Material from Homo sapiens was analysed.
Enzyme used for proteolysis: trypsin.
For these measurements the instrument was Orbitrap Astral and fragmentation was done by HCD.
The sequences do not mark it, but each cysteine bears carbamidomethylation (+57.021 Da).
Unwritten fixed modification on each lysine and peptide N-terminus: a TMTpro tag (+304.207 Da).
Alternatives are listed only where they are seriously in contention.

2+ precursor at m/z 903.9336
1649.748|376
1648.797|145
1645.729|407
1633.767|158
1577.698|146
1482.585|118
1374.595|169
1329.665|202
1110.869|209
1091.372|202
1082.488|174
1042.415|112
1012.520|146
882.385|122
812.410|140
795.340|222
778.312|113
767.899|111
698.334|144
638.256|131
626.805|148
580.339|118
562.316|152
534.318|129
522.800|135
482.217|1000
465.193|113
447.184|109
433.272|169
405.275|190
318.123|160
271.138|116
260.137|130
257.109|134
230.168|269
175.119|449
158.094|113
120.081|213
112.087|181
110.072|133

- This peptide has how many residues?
  Residue count: 12.

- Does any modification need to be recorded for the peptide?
  The answer is no.

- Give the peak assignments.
  175.119 is y1 +R, 482.217 is y3 +FC, 795.340 is y6 +PTD, 882.385 is y7 +S, 1082.488 is y9 +SI, 1374.595 is y11 +EY, 433.272 is b1 +Q, 562.316 is b2 +E, 812.410 is b4 +YS, 1012.520 is b6 +IS, 158.094 is y1-NH3, 318.123 is y2-NH3, 465.193 is y3-NH3, 778.312 is y6-NH3, 405.275 is a1, 534.318 is a2, 112.087 is immonium R-NH3, 120.081 is immonium F

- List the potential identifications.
    QEYSISPTDFCR	99%

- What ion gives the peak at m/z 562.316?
  At m/z 562.316 the ion is b2, which denotes the first 2 residues (QE), charge 1+.

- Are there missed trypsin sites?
  None were missed.

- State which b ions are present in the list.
  b1, b2, b4 and b6.

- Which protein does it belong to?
  Mitochondrial Rho GTPase 1 (RHOT1, Q8IXI2), residues 536 to 547.